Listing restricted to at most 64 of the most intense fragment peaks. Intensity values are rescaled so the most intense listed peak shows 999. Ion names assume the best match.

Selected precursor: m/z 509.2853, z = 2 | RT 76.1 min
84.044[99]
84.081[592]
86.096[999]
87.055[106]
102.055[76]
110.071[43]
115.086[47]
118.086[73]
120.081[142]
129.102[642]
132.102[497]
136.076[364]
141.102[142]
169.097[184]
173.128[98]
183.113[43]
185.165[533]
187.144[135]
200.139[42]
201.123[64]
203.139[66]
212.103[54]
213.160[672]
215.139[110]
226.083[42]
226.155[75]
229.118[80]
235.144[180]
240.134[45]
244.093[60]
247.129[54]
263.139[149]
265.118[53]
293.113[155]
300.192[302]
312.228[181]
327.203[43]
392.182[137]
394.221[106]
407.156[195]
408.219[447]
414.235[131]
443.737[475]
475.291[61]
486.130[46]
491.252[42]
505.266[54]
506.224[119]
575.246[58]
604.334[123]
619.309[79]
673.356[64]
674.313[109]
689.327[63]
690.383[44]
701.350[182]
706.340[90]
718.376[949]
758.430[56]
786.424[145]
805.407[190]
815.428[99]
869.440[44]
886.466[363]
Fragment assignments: y1 (132.102) | y2 (203.139) | y3 (300.192) | y4 (414.235) | y6 (706.340) | y7 (805.407) | b2 (213.160) | b3 (312.228) | b4 (475.291) | b5 (604.334) | b6 (718.376) | b7 (815.428) | b8 (886.466) | b6-NH3 (701.350) | b8-NH3 (869.440) | a2 (185.165) | a6 (690.383) | internal PA-CO (141.102) | internal PA (169.097) | internal NP (212.103) | internal EN-H2O (226.083) | internal VY-CO (235.144) | internal EN (244.093) | internal VY (263.139) | internal YE-CO (265.118) | internal YE (293.113) | internal VYE (392.182) | internal YEN (407.156) | internal LVYE (505.266) | internal VYEN (506.224) | immonium E-H2O (84.044) | immonium L/I (86.096) | immonium N (87.055) | immonium E (102.055) | immonium Y (136.076)
What it could be:
1. VLVYENPAL (99%)
Mods: none
Molecular formula: C48H76N10O14
Calculated mass: 1016.5542 Da
Precursor mass error: +1.8 ppm
Backbone bonds with an ion: 7 of 8
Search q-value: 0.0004
Protein match: Peptide-N(4)-(N-acetyl-beta-glucosaminyl)asparagine amidase (NGLY1, Q96IV0)
Location: 182-190
Organism: Homo sapiens
Measured neutral mass: 1016.556 Da
Order not shown by the fragments: V1-L2

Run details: The biological source of the sample is Homo sapiens. The sample: run type: fraction series; strain: SK-N-MC expressing HLA-A*02:01; material: cells; health: Ewing sarcoma; treatment: interferon gamma; dose: 100 IU/mL; time: 24 h; extract: HLA class I peptides (bb7.2 immunoprecipitation); fraction: 10. Protease: none. Recorded with HCD fragmentation (instrument: Orbitrap Fusion).